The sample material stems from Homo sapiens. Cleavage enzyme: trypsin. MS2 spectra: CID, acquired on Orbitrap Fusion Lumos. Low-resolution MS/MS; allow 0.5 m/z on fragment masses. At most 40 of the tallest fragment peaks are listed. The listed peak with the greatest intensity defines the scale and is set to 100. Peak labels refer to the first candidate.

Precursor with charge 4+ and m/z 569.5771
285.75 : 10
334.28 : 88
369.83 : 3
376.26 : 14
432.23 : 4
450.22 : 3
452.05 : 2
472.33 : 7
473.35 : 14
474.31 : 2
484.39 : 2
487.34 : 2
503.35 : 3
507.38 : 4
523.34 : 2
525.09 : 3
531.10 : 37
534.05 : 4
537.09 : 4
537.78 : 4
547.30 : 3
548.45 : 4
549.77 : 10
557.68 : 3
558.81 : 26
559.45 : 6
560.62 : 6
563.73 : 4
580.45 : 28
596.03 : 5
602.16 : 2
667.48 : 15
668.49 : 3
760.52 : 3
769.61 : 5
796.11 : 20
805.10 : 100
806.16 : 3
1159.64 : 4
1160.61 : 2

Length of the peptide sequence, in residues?
18 residues.

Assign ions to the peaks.
376.26 is y1, 473.35 is y2, 667.48 is y4, 334.28 is y4^2, 369.83 is y5^2, 558.81 is y9^2, 472.33 is b2, 487.34 is b7^2, 531.10 is b8^2, 1159.64 is b9, 580.45 is b9^2, 769.61 is b13^2, 805.10 is b14^2, 549.77 is y9-H2O^2, 760.52 is b13-H2O^2, 796.11 is b14-H2O^2, 474.31 is y2+i, 1160.61 is b9+i

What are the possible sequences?
NK[TMT6plex]PGPYSSVPPPSAPPPK[TMT6plex]
How sure: 99%

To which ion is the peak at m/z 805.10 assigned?
The peak at m/z 805.10 is b14^2: the first 14 residues (NKPGPYSSVPPPSA), charge 2+.

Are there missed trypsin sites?
None present.